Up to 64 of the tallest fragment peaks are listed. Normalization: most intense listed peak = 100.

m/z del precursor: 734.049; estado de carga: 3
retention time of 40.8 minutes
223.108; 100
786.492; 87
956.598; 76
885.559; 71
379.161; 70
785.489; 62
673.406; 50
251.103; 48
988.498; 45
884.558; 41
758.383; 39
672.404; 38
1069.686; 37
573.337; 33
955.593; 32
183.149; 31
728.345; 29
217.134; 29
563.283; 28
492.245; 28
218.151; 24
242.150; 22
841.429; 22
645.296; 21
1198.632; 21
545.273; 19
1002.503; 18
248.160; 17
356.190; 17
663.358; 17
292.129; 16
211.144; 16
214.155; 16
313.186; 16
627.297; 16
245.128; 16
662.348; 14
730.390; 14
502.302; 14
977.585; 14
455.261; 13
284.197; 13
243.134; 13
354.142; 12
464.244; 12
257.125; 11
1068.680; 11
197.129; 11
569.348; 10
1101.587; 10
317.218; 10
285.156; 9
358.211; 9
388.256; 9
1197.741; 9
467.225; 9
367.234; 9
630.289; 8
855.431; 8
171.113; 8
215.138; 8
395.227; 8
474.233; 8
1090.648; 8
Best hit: KYSEHIPFPIFLTYTDTK - 0.99
Theoretical neutral mass: 2199.1252 Da
Matched intensity: 17%
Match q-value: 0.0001
Protein match: Chaperone protein HtpG (htpG, P56116)
Position in protein: 196-213
Taxon: Helicobacter pylori
Observed mass: 2199.125 Da
Residues the ladder does not order: K1-H5, Y14-D16, T17-K18
What each peak is:
m/z 248.160: y2
m/z 627.297: y5
m/z 645.296: b5
m/z 728.345: y6
m/z 730.390: a6
m/z 758.383: b6
m/z 841.429: y7
m/z 855.431: b7
m/z 988.498: y8
m/z 1002.503: b8
m/z 1101.587: y9
m/z 1198.632: y10

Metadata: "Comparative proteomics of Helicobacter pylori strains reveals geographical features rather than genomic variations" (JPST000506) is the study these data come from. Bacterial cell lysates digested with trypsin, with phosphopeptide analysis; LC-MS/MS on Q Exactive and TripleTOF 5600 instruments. Conditions of this sample: organism: Helicobacter pylori. Enzyme used for proteolysis: trypsin.